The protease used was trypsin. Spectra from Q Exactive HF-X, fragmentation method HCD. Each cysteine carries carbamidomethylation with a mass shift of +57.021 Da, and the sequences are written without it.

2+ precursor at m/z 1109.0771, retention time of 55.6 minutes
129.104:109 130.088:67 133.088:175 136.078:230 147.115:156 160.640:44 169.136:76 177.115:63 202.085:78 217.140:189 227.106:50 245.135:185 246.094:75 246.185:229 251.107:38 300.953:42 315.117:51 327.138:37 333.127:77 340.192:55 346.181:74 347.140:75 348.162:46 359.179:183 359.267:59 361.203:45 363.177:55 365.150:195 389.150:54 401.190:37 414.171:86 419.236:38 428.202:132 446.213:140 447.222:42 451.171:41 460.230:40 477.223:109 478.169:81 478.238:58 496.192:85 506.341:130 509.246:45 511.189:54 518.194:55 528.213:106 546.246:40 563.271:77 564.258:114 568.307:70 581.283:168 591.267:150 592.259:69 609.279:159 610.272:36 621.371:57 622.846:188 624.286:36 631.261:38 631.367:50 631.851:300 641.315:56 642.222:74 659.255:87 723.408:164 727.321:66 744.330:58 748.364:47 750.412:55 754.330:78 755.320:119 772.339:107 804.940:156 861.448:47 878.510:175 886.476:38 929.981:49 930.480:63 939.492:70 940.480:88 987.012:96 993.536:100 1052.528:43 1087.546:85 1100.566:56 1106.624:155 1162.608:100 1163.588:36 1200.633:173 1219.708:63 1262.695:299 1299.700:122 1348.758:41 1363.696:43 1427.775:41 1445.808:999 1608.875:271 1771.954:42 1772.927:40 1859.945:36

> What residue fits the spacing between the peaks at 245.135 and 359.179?
Difference 114.044, in line with asparagine (N) (residue mass 114.043).

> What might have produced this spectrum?
IMNSYYPEILDKEDFIVK (99%)

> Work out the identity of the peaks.
| m/z | ion |
|---|---|
| 147.115 | y1 |
| 246.185 | y2 |
| 359.267 | y3 |
| 506.341 | y4 |
| 621.371 | y5 |
| 750.412 | y6 |
| 878.510 | y7 |
| 993.536 | y8 |
| 1106.624 | y9 |
| 1219.708 | y10 |
| 1348.758 | y11 |
| 1445.808 | y12 |
| 723.408 | y12++ |
| 1608.875 | y13 |
| 804.940 | y13++ |
| 1771.954 | y14 |
| 886.476 | y14++ |
| 929.981 | y15++ |
| 987.012 | y16++ |
| 1052.528 | y17++ |
| 245.135 | b2 |
| 359.179 | b3 |
| 446.213 | b4 |
| 609.279 | b5 |
| 772.339 | b6 |
| 129.104 | y1-H2O |
| 130.088 | y1-NH3 |
| 428.202 | b4-H2O |
| 591.267 | b5-H2O |
| 754.330 | b6-H2O |
| 755.320 | b6-NH3 |
| 217.140 | a2 |
| 581.283 | a5 |
| 1100.566 | p-NH3++ |
| 202.085 | int NS |
| 227.106 | int PE |
| 246.094 | int MN |
| 251.107 | int SY |
| 315.117 | int MNS-H2O |
| 327.138 | int YY |
| 333.127 | int MNS |
| 340.192 | int PEI |
| 347.140 | int NSY-H2O |
| 365.150 | int NSY |
| 414.171 | int SYY |
| 496.192 | int MNSY |
| 528.213 | int NSYY |
| 568.307 | int PEILD |
| 136.078 | imm Y |
| 930.480 | y15++ isotope |